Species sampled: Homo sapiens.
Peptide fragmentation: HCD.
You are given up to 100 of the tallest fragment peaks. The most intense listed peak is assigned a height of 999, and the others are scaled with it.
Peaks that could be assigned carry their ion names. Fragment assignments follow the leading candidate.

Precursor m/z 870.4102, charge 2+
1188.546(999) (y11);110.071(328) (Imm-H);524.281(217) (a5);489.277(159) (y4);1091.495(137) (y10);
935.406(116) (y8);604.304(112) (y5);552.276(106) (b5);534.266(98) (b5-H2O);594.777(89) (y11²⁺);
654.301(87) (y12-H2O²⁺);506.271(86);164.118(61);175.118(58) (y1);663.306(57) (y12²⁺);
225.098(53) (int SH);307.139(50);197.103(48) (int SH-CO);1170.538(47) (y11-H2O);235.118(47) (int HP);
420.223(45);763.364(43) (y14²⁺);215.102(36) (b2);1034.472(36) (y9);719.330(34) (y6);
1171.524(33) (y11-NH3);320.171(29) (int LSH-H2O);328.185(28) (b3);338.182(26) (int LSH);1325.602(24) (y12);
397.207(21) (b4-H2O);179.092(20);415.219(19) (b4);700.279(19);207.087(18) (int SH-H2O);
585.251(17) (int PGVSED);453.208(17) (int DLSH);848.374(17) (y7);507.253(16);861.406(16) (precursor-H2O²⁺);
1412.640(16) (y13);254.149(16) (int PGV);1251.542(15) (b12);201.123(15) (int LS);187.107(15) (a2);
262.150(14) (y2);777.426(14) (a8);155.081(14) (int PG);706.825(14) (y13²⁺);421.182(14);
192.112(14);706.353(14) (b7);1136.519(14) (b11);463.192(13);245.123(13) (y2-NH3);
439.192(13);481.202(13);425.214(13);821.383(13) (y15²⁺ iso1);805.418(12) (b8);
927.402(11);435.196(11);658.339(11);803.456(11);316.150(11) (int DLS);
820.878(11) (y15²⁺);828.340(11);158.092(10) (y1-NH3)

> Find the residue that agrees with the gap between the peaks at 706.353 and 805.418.
Taking the difference yields 99.065, in agreement with valine (V), residue mass 99.068.

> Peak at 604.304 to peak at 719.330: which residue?
A gap of 115.026 fits aspartate (D), residue mass 115.027.

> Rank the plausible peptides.
VDLSHPGVSEDDQVSR [99%]

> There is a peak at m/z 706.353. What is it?
The peak at m/z 706.353 belongs to b7, i.e. the first 7 residues (VDLSHPG), charge 1+.

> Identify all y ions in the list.
y1, y2, y4, y5, y6, y7, y8, y9, y10, y11, y12, y13, y14 and y15.

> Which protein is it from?
UDP-glucose 6-dehydrogenase (UGDH, O60701), residues 378 to 393.